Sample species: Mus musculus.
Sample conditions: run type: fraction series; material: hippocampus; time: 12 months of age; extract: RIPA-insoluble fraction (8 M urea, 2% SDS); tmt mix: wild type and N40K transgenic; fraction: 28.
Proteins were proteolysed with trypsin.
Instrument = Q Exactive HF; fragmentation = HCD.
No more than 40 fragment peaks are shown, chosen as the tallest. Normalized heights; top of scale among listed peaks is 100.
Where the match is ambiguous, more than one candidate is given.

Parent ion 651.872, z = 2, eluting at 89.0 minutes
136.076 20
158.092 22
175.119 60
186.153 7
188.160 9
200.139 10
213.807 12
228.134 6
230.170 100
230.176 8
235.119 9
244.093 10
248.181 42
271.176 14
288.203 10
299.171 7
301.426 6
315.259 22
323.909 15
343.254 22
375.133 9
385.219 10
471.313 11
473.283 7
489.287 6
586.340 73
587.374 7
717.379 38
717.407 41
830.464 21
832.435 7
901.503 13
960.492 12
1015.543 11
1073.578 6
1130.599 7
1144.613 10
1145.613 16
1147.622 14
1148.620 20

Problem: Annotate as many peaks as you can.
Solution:
mz,ion
158.092,y1-NH3
175.119,y1
200.139,internal NL-CO
228.134,internal NL
230.170,intact tag
244.093,internal QD
271.176,y2-NH3
288.203,y2
299.171,internal LAN
315.259,a1
343.254,b1
375.133,internal QDM
385.219,y3-NH3
471.313,b2
473.283,y4
586.340,b3
717.379,b4
717.407,y6
830.464,b5
832.435,y7
901.503,b6
960.492,y8
1015.543,b7

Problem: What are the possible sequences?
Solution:
1. (tmt)-LQDMLANLR, 99%